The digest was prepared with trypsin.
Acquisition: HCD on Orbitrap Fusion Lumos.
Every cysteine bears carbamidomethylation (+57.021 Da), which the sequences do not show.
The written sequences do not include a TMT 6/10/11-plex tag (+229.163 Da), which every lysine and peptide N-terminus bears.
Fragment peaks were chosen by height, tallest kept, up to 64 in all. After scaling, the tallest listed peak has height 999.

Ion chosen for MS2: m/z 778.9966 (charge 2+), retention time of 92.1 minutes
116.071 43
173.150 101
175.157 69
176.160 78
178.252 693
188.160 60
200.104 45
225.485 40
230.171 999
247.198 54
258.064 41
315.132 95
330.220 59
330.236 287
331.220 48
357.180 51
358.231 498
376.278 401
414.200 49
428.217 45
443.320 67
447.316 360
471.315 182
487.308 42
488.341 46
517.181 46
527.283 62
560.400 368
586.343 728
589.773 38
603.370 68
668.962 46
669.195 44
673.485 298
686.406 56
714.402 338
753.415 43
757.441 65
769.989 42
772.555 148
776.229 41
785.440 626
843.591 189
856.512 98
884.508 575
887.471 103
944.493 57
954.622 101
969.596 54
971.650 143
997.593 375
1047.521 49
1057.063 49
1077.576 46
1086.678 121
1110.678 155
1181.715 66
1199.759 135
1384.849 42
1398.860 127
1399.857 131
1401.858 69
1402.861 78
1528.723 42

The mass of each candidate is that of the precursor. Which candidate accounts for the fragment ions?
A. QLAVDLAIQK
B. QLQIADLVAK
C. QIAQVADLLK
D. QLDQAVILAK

Option D: QLDQAVILAK. The b and y ion matches total 6 for A, 8 for B, 6 for C and 18 for D.

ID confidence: 0.99
Fragment assignments: tag ion = 230.171 | b3 = 586.343 | b5 = 785.440 | b6 = 884.508 | b1 = 358.231 | y1 = 376.278 | b7 = 997.593 | y3 = 560.400 | y2 = 447.316 | b4 = 714.402 | y4 = 673.485 | a1 = 330.236 | y6 = 843.591 | b2 = 471.315 | b8 = 1110.678 | y5 = 772.555 | y7 = 971.650 | y9 = 1199.759 | y8 = 1086.678 | y7-NH3 = 954.622 | a6 = 856.512 | DQA internal = 315.132 | a2 = 443.320 | b9 = 1181.715 | a5 = 757.441 | a4 = 686.406 | a7 = 969.596 | LDQ internal = 357.180 | DQAV internal = 414.200 | LDQA internal = 428.217 | QA internal = 200.104 | precursor-H2O++ = 769.989